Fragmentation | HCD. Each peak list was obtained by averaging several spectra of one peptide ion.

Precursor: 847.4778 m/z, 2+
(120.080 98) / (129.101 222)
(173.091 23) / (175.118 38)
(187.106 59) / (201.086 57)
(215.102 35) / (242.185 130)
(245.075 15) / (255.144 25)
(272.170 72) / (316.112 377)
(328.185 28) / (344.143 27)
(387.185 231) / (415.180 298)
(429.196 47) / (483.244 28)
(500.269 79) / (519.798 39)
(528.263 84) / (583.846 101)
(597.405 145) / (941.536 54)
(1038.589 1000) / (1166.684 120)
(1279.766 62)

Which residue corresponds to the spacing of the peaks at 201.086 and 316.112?
Delta = 115.026; match: aspartate (D) (residue mass 115.027).

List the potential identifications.
AEDVLKPGTADILVPR 99%

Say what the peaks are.
1038.589,y10
316.112,b3
415.180,b4
387.185,a4
597.405,y5
242.185,internal-LK
1166.684,y11
583.846,y11^2
528.263,b5
500.269,a5
272.170,y2
1279.766,y12
187.106,internal-DV-CO
201.086,b2
941.536,y9
519.798,y10^2
175.118,y1
215.102,internal-DV
328.185,internal-DVL
483.244,b10-NH3^2
344.143,internal-EDV
255.144,y2-NH3
173.091,a2
245.075,internal-ED